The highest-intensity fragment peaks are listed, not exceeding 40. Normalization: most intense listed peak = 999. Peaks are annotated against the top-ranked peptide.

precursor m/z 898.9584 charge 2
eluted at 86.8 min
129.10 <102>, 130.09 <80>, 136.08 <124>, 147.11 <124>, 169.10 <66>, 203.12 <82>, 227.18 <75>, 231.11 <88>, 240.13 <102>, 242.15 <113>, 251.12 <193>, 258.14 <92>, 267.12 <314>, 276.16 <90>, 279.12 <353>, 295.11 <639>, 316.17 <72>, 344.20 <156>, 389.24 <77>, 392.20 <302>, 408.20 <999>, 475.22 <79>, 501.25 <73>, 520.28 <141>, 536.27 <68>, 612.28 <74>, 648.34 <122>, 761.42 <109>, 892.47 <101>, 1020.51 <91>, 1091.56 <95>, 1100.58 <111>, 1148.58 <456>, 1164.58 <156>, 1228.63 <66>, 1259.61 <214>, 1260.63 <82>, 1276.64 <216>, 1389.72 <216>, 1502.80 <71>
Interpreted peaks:
m/z 147.11: y1
m/z 276.16: y2
m/z 389.24: y3
m/z 520.28: y4
m/z 648.34: y5
m/z 761.42: y6
m/z 892.47: y7
m/z 1020.51: y8
m/z 1091.56: y9
m/z 1148.58: y10
m/z 1276.64: y11
m/z 1389.72: y12
m/z 1502.80: y13
m/z 295.11: b2
m/z 408.20: b3
m/z 129.10: y1-H2O
m/z 130.09: y1-NH3
m/z 258.14: y2-H2O
m/z 231.11: b2-CH4SO
m/z 344.20: b3-CH4SO
m/z 1259.61: b11-H2O
m/z 267.12: a2
m/z 227.18: internal-LL
m/z 242.15: internal-LQ
m/z 501.25: internal-QMLQ
Best hit: M[+15.9949]FLLQGAQMLQMLEK
Posterior probability: 99%
Alternative assignments: none
Matched intensity: 72%; Bonds covered: 13 of 14; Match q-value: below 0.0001; Measured neutral mass: 1795.902 Da

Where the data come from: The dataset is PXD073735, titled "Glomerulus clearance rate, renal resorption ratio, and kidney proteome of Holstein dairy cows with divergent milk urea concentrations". The biological material was derived from Bos taurus. Recorded for this sample: strain: German Holstein; material: kidney cortex and medulla; medium: total mixed ration, 15% crude protein. Protease used: trypsin. Analysis was carried out on Q Exactive HF.